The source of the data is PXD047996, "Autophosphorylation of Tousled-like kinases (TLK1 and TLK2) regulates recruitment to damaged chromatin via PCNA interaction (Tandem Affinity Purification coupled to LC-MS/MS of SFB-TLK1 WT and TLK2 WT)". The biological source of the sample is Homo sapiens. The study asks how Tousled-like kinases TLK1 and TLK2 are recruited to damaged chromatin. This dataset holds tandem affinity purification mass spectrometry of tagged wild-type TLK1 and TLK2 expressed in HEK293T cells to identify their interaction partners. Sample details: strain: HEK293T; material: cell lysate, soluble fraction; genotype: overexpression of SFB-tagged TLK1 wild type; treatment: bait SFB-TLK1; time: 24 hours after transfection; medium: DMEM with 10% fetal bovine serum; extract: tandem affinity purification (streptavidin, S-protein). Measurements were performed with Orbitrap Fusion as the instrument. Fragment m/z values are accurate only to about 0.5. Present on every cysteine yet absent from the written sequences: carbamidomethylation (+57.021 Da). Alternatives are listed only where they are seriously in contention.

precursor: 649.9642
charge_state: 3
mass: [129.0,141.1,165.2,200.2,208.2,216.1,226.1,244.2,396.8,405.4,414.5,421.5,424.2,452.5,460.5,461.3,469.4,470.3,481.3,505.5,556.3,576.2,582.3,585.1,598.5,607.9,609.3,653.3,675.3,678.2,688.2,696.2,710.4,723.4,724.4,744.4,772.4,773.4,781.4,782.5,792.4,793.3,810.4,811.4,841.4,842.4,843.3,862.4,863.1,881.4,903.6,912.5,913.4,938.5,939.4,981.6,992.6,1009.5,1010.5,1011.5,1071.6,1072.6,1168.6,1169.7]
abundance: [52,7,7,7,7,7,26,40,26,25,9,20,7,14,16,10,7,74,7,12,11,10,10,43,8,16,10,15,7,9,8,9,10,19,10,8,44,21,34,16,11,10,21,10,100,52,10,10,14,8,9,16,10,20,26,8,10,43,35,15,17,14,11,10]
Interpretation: KPPTANNSQAPSTNS(+79.97)EPK
Conf.: 0.70
Other candidates: KPPTANNSQAPS(+79.97)TNSEPK (0.15); KPPTANNSQAPST(+79.97)NSEPK (0.10)
Assigned peaks for the leading candidate: {"244.2": "y2", "842.4": "y7", "939.4": "y8", "424.2": "b4", "609.3": "b6", "723.4": "b7", "810.4": "b8", "938.5": "b9", "1009.5": "b10", "505.5": "b10 2+", "129.0": "y1-H2O", "556.3": "y5-H3PO4", "744.4": "y7-H3PO4", "841.4": "y8-H3PO4", "912.5": "y9-H3PO4", "208.2": "b2-H2O", "792.4": "b8-H2O", "981.6": "a10", "226.1": "b2 or y2-H2O", "724.4": "b7 13C", "811.4": "b8 13C", "843.3": "y7 13C", "913.4": "y9-H3PO4 13C"}